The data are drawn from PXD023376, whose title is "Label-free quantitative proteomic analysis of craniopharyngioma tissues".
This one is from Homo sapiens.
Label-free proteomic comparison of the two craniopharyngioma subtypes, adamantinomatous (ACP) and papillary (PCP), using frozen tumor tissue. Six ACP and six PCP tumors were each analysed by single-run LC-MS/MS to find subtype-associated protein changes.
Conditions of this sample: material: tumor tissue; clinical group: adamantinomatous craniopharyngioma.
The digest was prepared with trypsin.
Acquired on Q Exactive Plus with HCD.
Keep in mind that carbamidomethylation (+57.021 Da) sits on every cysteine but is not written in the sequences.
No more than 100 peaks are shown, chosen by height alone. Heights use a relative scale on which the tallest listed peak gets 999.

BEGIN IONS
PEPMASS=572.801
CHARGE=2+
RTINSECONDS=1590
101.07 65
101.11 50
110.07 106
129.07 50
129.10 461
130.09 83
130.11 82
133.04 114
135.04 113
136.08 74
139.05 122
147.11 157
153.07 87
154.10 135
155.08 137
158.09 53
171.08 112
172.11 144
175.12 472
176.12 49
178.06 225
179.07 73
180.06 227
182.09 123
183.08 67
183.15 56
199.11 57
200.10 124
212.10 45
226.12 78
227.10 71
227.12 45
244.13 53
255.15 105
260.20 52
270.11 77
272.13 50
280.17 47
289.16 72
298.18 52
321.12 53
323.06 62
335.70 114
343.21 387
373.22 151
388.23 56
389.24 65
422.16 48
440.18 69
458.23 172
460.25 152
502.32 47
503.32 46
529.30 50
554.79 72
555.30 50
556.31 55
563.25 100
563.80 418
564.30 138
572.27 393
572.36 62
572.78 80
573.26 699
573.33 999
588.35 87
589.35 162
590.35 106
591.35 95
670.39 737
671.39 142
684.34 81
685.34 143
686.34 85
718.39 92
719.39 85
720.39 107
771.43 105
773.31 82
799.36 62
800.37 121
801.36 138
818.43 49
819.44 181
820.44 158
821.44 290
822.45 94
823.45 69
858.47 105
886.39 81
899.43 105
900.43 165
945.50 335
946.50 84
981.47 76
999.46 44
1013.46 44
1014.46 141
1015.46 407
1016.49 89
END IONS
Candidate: QASSTPLSPTR
ID confidence: firm
Mods: none
Chemical formula: C47H81N15O18
Matched intensity: 28%
Backbone bonds with an ion: 7 of 10
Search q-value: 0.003
From protein: Prelamin-A/C (LMNA, P02545)
Position in protein: 15-25
Organism: Homo sapiens
Specificity: one end was not made by the enzyme
Order not shown by the fragments: Q1-A2, P6-L7, P9-T10
Ions assigned: 670.39 is y6, 175.12 is y1, 563.80 is p-18^2, 945.50 is y9, 460.25 is y4, 373.22 is y3, 172.11 is a2, 671.39 is y6 iso1, 564.30 is p-18^2 iso1, 200.10 is b2, 182.09 is b2-18, 335.70 is y6^2, 771.43 is y7, 858.47 is y8, 946.50 is y9 iso1, 270.11 is b3-17, 183.08 is b2-17, 101.07 is a1, 556.31 is y5-17, 158.09 is y1-17, 298.18 is int. PLS, 176.12 is y1 iso1, 280.17 is int. PLS-18